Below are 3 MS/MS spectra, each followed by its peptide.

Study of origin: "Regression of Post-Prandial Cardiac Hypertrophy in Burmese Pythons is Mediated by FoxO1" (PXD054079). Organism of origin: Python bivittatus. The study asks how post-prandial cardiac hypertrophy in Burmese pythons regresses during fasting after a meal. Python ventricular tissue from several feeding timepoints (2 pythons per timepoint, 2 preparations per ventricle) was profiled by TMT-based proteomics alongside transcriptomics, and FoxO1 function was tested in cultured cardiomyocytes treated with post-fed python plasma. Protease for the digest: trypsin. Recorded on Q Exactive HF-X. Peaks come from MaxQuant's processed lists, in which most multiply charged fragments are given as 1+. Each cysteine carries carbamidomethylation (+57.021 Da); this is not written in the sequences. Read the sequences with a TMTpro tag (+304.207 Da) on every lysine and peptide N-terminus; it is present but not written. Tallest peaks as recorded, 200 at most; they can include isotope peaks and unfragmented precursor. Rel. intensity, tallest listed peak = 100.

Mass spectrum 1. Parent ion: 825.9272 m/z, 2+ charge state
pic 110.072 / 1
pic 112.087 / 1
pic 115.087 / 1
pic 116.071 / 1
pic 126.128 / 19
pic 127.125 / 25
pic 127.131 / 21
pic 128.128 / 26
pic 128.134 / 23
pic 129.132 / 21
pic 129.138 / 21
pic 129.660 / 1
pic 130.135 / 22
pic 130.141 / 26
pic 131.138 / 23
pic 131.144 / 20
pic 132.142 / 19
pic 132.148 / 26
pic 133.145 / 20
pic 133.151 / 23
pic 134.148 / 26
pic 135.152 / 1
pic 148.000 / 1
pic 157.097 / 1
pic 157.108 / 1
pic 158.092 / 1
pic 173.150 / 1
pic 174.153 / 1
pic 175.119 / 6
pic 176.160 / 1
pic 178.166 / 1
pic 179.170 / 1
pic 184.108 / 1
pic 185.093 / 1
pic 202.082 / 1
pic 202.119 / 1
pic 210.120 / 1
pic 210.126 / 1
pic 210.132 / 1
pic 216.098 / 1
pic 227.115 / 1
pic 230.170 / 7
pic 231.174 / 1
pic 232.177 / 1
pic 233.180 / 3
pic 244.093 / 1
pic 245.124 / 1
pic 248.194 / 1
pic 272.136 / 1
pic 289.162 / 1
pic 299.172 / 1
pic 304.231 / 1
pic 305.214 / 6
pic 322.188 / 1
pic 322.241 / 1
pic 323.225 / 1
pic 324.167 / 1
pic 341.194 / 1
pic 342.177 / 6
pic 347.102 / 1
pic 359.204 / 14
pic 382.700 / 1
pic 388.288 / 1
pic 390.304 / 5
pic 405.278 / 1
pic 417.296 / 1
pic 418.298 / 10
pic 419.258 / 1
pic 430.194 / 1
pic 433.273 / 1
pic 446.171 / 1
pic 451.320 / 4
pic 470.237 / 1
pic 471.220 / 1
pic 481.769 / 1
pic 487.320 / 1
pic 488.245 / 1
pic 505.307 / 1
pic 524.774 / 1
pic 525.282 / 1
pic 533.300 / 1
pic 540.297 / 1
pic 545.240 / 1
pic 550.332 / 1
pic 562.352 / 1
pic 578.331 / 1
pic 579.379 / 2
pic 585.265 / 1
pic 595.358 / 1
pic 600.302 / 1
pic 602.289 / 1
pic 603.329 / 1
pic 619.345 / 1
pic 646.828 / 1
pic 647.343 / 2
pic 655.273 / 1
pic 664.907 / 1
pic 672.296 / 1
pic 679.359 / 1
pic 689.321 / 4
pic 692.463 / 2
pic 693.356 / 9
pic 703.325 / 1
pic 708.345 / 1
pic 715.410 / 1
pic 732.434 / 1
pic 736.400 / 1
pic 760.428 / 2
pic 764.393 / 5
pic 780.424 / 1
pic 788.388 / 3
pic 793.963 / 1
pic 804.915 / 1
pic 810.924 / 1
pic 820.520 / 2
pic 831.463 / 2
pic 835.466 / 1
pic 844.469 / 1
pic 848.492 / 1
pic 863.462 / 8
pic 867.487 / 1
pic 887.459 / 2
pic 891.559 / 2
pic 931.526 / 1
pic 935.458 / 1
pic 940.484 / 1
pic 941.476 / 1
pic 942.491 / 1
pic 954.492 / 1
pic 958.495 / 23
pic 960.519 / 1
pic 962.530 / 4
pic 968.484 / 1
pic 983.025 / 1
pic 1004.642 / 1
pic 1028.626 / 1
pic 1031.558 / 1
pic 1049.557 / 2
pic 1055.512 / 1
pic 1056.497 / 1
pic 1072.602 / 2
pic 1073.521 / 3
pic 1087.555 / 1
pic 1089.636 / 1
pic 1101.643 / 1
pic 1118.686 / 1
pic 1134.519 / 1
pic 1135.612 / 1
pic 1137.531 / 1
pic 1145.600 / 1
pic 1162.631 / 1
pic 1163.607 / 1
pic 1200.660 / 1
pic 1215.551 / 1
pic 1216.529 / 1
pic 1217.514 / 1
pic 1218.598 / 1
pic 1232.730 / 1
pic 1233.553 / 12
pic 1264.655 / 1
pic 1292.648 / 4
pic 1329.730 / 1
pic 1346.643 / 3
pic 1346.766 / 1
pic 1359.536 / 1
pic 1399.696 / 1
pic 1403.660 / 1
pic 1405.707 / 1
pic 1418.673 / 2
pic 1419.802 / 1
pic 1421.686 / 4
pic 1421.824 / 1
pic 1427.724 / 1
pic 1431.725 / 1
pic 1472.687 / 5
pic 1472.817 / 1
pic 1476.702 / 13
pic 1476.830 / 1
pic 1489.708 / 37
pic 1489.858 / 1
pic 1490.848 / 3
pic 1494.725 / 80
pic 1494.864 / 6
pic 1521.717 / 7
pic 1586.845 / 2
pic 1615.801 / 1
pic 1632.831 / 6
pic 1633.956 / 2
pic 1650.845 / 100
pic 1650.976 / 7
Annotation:
- 175.12: y(1)
- 359.20: y(3)
- 488.25: y(4)
- 602.29: y(5)
- 689.32: y(6)
- 788.39: y(7)
- 887.46: y(8)
- 958.50: y(9)
- 1073.52: y(10)
- 1233.55: y(11)
- 418.30: b(1)
- 578.33: b(2)
- 693.36: b(3)
- 764.39: b(4)
- 863.46: b(5)
- 962.53: b(6)
- 1049.56: b(7)
- 1163.61: b(8)
- 1292.65: b(9)
- 157.11: y(1)-18
- 158.09: y(1)-17
- 245.12: y(2)-17
- 341.19: y(3)-18
- 342.18: y(3)-17
- 470.24: y(4)-18
- 471.22: y(4)-17
- 585.27: y(5)-17
- 672.30: y(6)-17
- 940.48: y(9)-18
- 941.48: y(9)-17
- 1055.51: y(10)-18
- 1056.50: y(10)-17
- 1215.55: y(11)-18
- 1216.53: y(11)-17
- 1031.56: b(7)-18
- 1145.60: b(8)-18
- 390.30: a(1)
- 550.33: a(2)
- 736.40: a(4)
- 835.47: a(5)
- 1135.61: a(8)
- 1264.66: a(9)
- 1650.85: p
- 347.10: CDA internal
- 430.19: VSNE internal
- 446.17: CDAV internal
- 112.09: Imm-R-17
- 305.21: intact tag
- 126.13: tag reporter
- 127.13: tag reporter
- 127.13: tag reporter
- 128.13: tag reporter
- 128.13: tag reporter
- 129.13: tag reporter
- 129.14: tag reporter
- 130.14: tag reporter
- 130.14: tag reporter
- 131.14: tag reporter
- 131.14: tag reporter
- 132.14: tag reporter
- 132.15: tag reporter
- 133.15: tag reporter
- 133.15: tag reporter
- 134.15: tag reporter
- 135.15: tag reporter
Proposed sequence: ICDAVVSNEPSR, probability 99%
Calculated monoisotopic mass: 1649.8368 Da
Mass error: +1.9 ppm
Explained intensity: 71%
Backbone bonds with an ion: 10 of 11
Source protein: A-kinase anchor protein 12 isoform X1 (AKAP12, A0A9F3QTQ0)
Protein positions: 1714-1725

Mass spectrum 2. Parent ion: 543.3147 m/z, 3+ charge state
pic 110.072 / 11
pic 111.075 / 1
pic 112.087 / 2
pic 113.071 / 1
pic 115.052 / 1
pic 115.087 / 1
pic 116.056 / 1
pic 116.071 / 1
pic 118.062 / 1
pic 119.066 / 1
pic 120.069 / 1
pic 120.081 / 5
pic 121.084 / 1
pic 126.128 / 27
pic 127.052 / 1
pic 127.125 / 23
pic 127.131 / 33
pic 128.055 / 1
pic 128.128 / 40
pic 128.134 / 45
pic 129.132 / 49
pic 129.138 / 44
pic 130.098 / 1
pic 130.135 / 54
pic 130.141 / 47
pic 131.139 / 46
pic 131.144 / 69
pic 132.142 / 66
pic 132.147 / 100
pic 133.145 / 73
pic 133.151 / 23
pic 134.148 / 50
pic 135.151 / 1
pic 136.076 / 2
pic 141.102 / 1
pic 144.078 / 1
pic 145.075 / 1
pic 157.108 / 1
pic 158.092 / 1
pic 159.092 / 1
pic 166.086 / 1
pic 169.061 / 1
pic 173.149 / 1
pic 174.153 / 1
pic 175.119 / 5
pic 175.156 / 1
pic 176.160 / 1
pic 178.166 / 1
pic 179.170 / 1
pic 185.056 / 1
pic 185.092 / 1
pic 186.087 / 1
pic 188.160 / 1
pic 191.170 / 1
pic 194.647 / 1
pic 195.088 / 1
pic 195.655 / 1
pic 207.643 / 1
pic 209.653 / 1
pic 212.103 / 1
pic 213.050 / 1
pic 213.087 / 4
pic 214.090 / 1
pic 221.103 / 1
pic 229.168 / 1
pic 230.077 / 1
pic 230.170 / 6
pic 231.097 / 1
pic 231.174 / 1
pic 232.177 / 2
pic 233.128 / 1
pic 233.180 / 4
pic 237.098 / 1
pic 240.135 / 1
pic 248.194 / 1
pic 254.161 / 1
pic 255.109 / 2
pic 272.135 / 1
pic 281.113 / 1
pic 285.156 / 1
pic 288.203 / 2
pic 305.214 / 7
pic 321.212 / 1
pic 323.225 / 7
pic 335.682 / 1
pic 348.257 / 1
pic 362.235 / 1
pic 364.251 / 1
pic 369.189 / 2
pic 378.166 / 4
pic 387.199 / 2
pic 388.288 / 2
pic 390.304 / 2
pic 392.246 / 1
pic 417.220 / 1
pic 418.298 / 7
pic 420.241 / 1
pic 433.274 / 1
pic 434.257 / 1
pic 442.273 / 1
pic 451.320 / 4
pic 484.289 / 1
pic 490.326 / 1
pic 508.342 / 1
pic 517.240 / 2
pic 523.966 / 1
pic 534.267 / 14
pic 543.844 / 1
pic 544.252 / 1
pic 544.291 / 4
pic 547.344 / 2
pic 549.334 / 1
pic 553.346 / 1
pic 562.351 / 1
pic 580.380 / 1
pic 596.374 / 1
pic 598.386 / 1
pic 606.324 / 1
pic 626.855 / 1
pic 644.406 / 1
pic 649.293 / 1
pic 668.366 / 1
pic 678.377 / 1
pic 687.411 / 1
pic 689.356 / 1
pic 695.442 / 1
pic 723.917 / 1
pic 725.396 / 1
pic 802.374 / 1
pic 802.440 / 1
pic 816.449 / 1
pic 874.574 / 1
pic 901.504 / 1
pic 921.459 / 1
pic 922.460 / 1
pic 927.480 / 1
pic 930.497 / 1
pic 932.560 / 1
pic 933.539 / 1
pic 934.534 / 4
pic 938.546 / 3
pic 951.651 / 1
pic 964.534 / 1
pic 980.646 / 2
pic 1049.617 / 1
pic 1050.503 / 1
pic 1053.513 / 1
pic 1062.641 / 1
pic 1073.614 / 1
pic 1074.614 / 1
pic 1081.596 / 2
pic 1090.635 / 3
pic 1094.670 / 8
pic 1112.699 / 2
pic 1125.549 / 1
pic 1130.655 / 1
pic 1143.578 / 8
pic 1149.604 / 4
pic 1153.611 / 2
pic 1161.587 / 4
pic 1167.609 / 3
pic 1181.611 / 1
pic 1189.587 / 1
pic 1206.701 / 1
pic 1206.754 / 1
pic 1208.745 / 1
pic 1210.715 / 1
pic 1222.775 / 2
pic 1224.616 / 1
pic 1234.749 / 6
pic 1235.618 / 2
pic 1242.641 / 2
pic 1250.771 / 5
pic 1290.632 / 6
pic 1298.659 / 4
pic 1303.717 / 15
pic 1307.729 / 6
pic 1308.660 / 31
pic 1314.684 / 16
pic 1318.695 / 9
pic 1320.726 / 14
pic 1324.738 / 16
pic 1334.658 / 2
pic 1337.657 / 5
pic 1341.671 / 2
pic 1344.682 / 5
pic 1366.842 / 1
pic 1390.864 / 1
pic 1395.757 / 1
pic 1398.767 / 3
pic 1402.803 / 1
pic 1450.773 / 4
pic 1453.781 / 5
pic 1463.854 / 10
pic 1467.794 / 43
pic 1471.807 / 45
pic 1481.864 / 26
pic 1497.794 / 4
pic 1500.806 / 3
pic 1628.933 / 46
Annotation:
- 166.09: y(1)
- 281.11: y(2)
- 378.17: y(3)
- 534.27: y(4)
- 649.29: y(5)
- 1081.60: y(6)
- 418.30: b(1)
- 547.34: b(2)
- 490.33: b(3)^2+
- 1094.67: b(4)
- 1250.77: b(5)
- 517.24: y(4)-17
- 390.30: a(1)
- 951.65: a(3)
- 1222.78: a(5)
- 112.09: Imm-R-17
- 120.08: Imm-F
- 305.21: intact tag
- 126.13: tag reporter
- 127.13: tag reporter
- 127.13: tag reporter
- 128.13: tag reporter
- 128.13: tag reporter
- 129.13: tag reporter
- 129.14: tag reporter
- 130.14: tag reporter
- 130.14: tag reporter
- 131.14: tag reporter
- 131.14: tag reporter
- 132.14: tag reporter
- 132.15: tag reporter
- 133.15: tag reporter
- 133.15: tag reporter
- 134.15: tag reporter
- 135.15: tag reporter
- 121.08: Imm-F isotope
Proposed sequence: LEKDRPDF, probability 90%
Calculated monoisotopic mass: 1626.9227 Da
Mass error: -0.2 ppm
Explained intensity: 63%
Backbone bonds with an ion: 7 of 7
Source protein: Cytochrome c oxidase subunit NDUFA4 (NDUFA4, A0A9F2R0L8)
Protein positions: 66-73

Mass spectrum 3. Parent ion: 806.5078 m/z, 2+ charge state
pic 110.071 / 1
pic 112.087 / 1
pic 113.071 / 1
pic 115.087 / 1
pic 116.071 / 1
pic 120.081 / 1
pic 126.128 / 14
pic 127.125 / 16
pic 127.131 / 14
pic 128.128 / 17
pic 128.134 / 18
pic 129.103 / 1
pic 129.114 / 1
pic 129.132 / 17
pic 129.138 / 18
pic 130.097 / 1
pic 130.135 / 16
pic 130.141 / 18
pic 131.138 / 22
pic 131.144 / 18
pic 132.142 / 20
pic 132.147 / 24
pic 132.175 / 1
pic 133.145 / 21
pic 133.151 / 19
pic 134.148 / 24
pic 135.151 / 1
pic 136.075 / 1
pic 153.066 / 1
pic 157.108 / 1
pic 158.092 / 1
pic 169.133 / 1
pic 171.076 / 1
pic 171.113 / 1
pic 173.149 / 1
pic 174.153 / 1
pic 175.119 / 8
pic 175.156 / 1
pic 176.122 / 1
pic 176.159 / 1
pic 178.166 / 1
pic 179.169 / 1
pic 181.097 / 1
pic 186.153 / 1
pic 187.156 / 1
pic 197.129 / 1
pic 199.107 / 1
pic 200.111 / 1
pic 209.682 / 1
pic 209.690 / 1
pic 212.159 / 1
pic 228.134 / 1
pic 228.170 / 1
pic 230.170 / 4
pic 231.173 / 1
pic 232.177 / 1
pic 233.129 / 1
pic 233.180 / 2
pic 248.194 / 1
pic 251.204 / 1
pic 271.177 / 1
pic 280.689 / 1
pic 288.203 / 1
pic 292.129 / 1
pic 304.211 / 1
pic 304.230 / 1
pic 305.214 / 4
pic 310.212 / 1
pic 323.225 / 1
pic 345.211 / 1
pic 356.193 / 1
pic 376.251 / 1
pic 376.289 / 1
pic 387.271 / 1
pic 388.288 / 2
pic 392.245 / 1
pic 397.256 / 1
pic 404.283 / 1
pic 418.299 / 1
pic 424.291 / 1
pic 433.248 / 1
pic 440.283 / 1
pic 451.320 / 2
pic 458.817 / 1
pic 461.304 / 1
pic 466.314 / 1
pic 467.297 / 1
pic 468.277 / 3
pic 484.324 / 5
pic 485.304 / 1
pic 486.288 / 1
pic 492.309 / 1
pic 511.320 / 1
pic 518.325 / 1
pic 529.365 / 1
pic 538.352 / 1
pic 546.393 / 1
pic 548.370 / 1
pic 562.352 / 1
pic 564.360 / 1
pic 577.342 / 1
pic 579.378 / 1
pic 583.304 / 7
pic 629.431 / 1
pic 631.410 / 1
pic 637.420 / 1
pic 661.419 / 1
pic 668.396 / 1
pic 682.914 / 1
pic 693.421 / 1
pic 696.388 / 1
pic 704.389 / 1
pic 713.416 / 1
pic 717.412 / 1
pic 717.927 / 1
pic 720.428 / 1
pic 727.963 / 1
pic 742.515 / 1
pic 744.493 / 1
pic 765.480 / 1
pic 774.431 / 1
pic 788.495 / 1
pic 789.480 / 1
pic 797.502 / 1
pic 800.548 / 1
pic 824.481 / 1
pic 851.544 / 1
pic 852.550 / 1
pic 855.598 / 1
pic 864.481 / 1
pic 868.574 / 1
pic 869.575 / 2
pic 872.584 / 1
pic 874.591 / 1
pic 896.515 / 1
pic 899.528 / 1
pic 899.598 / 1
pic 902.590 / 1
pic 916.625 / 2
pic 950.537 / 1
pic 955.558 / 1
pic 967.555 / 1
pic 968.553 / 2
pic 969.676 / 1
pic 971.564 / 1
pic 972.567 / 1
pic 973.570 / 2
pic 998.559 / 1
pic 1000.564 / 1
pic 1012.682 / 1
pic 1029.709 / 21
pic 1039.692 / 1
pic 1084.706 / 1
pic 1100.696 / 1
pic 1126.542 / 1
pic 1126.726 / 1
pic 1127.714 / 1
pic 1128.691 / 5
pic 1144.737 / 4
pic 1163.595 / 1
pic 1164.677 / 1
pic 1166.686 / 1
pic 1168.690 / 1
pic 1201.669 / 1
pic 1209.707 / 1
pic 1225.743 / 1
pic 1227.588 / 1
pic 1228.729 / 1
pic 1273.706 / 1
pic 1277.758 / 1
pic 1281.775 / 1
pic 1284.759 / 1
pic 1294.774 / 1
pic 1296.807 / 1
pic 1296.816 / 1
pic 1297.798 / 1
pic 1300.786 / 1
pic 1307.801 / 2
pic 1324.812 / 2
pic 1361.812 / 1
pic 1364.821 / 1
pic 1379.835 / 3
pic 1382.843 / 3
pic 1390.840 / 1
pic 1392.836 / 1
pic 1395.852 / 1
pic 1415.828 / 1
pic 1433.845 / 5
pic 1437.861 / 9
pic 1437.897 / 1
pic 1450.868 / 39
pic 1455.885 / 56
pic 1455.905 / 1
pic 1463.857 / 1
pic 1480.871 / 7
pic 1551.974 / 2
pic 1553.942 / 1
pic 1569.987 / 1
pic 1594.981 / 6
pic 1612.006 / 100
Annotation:
- 175.12: y(1)
- 288.20: y(2)
- 387.27: y(3)
- 484.32: y(4)
- 916.63: y(5)
- 458.82: y(5)^2+
- 1029.71: y(6)
- 1144.74: y(7)
- 468.28: b(1)
- 583.30: b(2)
- 696.39: b(3)
- 1128.69: b(4)
- 1225.74: b(5)
- 1324.81: b(6)
- 1437.90: b(7)
- 157.11: y(1)-18
- 158.09: y(1)-17
- 271.18: y(2)-17
- 466.31: y(4)-18
- 467.30: y(4)-17
- 899.60: y(5)-17
- 1012.68: y(6)-17
- 1126.73: y(7)-18
- 1127.71: y(7)-17
- 564.36: y(7)-17^2+
- 440.28: a(1)
- 668.40: a(3)
- 1100.70: a(4)
- 1296.82: a(6)
- 797.50: p-18^2+
- 1612.01: p
- 112.09: Imm-R-17
- 129.11: Imm-R
- 136.08: Imm-Y
- 305.21: intact tag
- 126.13: tag reporter
- 127.13: tag reporter
- 127.13: tag reporter
- 128.13: tag reporter
- 128.13: tag reporter
- 129.13: tag reporter
- 129.14: tag reporter
- 130.14: tag reporter
- 130.14: tag reporter
- 131.14: tag reporter
- 131.14: tag reporter
- 132.14: tag reporter
- 132.15: tag reporter
- 133.15: tag reporter
- 133.15: tag reporter
- 134.15: tag reporter
- 135.15: tag reporter
- 176.12: y(1) isotope
Proposed sequence: YDLKPVLR, probability 99%
Calculated monoisotopic mass: 1611.0005 Da
Mass error: +0.3 ppm
Explained intensity: 71%
Backbone bonds with an ion: 7 of 7
Source protein: Leukocyte elastase inhibitor (LOC103051813, A0A9F5IG69)
Protein positions: 282-289